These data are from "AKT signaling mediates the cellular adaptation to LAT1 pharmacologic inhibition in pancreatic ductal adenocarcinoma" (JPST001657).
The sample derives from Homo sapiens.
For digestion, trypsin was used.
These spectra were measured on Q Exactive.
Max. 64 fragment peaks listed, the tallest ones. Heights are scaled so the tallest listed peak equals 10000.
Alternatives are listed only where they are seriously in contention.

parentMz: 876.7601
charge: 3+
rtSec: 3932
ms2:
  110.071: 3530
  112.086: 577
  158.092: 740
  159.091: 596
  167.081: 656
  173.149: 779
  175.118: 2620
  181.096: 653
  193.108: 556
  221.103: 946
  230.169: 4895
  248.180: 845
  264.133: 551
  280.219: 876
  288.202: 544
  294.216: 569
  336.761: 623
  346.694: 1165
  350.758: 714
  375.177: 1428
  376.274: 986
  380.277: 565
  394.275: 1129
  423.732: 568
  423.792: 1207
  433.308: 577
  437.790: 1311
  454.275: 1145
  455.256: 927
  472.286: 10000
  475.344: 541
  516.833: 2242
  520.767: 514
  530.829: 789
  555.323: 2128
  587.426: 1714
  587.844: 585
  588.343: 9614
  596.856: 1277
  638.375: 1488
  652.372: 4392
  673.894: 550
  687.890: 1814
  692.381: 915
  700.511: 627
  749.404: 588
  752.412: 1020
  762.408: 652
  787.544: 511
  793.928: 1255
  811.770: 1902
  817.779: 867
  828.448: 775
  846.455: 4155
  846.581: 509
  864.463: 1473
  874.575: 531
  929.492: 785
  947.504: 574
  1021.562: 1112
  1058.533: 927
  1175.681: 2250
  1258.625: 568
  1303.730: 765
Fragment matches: 110.071 = Imm-H, 112.086 = Imm-R-NH3, 158.092 = y1-NH3, 159.091 = Imm-W, 175.118 = y1, 230.169 = intact tag, 288.202 = y2, 294.216 = b1^2, 346.694 = y6-H3PO4^2, 350.758 = b2^2, 394.275 = b3^2, 423.732 = y8-H3PO4^2, 437.790 = b4^2, 454.275 = y4-H2O, 455.256 = y4-NH3, 472.286 = y4, 530.829 = b5^2, 555.323 = y5-H3PO4, 587.426 = b1, 588.343 = b6^2, 652.372 = b7^2, 687.890 = b8^2, 692.381 = y6-H3PO4, 700.511 = b2, 749.404 = y7-H3PO4, 752.412 = b9^2, 787.544 = b3, 793.928 = b10-H3PO4^2, 846.455 = y8-H3PO4, 846.581 = a4, 874.575 = b4, 1175.681 = b6, 1303.730 = b7
Candidate: (+229.16)-K(+229.16)LSSWDQAET(+79.97)PGHT(+79.97)PSLR
Reliability: near certain
PTMs: a TMT 6/10/11-plex tag on the N-terminus, a TMT 6/10/11-plex tag on K1, phosphorylation on T10 and phosphorylation on T14
Share of listed intensity explained: 70%
Cleavages seen: 12 of 17
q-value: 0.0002
From protein: Splicing factor 3B subunit 1 (SF3B1, O75533)
Species: Homo sapiens
Neutral mass: 2627.258 Da
Order taken from the database: T10-T14, P15-S16